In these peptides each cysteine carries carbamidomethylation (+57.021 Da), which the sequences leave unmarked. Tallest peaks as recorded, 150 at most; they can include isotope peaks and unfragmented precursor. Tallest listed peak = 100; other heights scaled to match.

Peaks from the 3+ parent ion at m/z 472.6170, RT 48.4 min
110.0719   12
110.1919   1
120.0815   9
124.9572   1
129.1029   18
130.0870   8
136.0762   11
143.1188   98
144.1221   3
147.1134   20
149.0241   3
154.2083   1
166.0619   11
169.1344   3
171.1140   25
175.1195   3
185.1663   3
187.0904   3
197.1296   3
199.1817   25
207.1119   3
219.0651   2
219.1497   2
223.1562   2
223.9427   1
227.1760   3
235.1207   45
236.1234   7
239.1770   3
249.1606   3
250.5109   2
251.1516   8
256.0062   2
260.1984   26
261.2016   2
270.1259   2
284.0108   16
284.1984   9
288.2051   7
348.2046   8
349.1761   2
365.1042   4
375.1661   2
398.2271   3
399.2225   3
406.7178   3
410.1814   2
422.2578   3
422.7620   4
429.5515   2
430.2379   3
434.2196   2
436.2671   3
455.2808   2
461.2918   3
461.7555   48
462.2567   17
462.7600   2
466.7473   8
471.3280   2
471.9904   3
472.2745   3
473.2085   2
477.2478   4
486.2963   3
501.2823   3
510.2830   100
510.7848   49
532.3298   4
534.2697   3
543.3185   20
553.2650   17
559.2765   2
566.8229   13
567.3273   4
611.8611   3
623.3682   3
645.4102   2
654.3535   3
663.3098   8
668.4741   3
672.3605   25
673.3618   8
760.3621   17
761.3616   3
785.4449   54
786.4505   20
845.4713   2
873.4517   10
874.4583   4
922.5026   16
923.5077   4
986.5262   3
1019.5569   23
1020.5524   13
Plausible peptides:
* GLLLPHIEGPEIK (confidence 0.99)
Chemical formula: C66H110N16O18; Calculated mass: 1414.8184 Da; Intensity explained: 77%; Bond coverage: 10 of 12; Protein's organism: Homo sapiens
Labelled peaks: imm H = 110.0719, y1-H2O = 129.1029, y1-NH3 = 130.0870, a2 = 143.1188, a2 M+1 = 144.1221, y1 = 147.1134, b2 = 171.1140, internal LL-CO = 199.1817, internal HI-CO = 223.1562, internal LL = 227.1760, internal PH = 235.1207, internal PH M+1 = 236.1234, internal HI = 251.1516, y2 = 260.1984, y2 M+1 = 261.2016, b3 = 284.1984, internal LPH = 348.2046, internal LLPH = 461.2918, y8^2+ = 461.7555, y8^2+ M+1 = 462.2567, y8^2+ M+2 = 462.7600, internal PHIE = 477.2478, y4 = 486.2963, y9-H2O^2+ = 501.2823, y9^2+ = 510.2830, y9^2+ M+1 = 510.7848, internal PHIEG = 534.2697, y5 = 543.3185, y10^2+ = 566.8229, y10^2+ M+1 = 567.3273, y11^2+ = 623.3682, y6-H2O = 654.3535, y6 = 672.3605, y6 M+1 = 673.3618, y7 = 785.4449, y7 M+1 = 786.4505, y8 = 922.5026, y8 M+1 = 923.5077, y9 = 1019.5569, y9 M+1 = 1020.5524

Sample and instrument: Source species: Homo sapiens. Fragmentation technique: HCD.